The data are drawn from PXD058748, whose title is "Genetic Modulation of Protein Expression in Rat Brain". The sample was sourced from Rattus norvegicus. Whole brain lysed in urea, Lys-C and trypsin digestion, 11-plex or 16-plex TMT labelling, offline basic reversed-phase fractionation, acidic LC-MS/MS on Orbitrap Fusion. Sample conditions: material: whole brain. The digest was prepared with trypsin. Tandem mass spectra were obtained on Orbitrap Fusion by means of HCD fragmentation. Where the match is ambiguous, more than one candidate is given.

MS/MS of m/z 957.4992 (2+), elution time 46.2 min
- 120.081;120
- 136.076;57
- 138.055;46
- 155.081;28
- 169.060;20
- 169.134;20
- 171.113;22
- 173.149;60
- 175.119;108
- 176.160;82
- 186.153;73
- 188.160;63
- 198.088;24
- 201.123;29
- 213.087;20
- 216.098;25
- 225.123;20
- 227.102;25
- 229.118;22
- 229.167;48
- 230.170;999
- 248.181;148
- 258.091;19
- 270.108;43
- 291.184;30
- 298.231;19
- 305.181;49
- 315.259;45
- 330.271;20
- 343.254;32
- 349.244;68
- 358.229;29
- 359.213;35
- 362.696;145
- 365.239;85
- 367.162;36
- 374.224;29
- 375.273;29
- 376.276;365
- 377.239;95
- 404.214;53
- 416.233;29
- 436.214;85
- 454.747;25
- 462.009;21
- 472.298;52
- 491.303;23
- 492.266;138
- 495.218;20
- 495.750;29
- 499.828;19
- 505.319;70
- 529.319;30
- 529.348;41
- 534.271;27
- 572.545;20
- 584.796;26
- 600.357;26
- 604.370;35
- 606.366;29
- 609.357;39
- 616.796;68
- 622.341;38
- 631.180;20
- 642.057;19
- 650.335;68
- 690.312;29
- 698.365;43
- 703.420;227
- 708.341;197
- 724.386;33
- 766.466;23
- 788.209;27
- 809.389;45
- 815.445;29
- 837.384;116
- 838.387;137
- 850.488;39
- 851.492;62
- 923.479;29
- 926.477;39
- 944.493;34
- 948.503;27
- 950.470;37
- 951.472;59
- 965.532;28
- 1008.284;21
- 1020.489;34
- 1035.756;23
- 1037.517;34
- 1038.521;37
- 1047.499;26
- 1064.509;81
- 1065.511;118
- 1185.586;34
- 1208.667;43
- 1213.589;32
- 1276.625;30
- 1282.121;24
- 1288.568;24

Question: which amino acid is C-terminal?
Lysine, written K.

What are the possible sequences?
[TMT6plex]-FDTDELNFPTEK[TMT6plex]
Match confidence: 99%

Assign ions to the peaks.
120.081 is imm(F), 230.170 is whole tag, 349.244 is a1, 376.276 is y1, 377.239 is b1, 492.266 is b2, 505.319 is y2, 606.366 is y3, 703.420 is y4, 708.341 is b4, 809.389 is a5, 837.384 is b5, 850.488 is y5, 948.503 is parent-H2O^2+, 950.470 is b6, 1064.509 is b7

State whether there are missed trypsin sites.
There are none.

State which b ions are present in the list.
b1, b2, b4, b5, b6 and b7.

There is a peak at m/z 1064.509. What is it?
Peak at m/z 1064.509, assigned b7: the first 7 residues (FDTDELN), charge 1+.

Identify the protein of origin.
Sodium/potassium-transporting ATPase subunit alpha-2 (Atp1a2, P06686), residues 568 to 579.